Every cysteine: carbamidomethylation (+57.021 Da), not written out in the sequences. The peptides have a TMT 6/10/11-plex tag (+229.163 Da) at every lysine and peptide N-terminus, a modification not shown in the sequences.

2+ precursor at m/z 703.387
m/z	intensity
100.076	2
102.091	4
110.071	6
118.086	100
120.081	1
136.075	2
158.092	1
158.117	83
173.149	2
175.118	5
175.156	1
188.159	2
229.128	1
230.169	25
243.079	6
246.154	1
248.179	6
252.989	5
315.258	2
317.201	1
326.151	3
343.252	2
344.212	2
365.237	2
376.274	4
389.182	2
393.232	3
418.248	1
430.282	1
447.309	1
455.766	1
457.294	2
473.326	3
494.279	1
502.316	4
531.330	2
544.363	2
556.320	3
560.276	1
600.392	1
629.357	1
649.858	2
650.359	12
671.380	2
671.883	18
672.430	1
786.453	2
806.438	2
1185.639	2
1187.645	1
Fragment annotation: 175.12 is y1 +R | 246.15 is y2 +A | 343.25 is b1 +L | 430.28 is b2 +S | 600.39 is b4 +GL | 786.45 is b6 +AD | 158.09 is y1-NH3 | 229.13 is y2-NH3 | 556.32 is y5-CH4SO | 315.26 is a1 | 230.17 is tag ion
Best match: LSGLADQM[Oxidation]VAR - strong
Chemical formula: C56[13C]4H105N16[15N]O19S; Monoisotopic mass: 1404.7598 Da; Share of listed intensity explained: 13%; Cleavages seen: 6 of 10; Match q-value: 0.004; Source protein: CD2 antigen cytoplasmic tail-binding protein 2 (Cd2bp2, Q9CWK3); Location: 203-213; Organism: Mus musculus

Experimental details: Organism(s): Mus musculus. Affinity purification of biotin-tagged PI3K p110δ from primary mouse CD4+ T cells, compared with control purifications from BirA-only mice, identifies the p110δ interactome. Purifications from unstimulated and TCR-stimulated cells were compared, and the interactome of naïve CD4+ T cells was compared with that of IL-2-expanded T cell blasts. Three independent experiments were TMT10plex-labelled and pooled. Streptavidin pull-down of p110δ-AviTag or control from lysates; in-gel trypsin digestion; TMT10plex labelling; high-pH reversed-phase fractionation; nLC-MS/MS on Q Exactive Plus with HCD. Experimental condition: material: CD4+ T cell blasts; extract: streptavidin affinity purification; mixed: p110δ-AviTag vs control pull-down, unstimulated vs TCR-stimulated. The protease here was trypsin. Run on Q Exactive Plus, fragmented with HCD.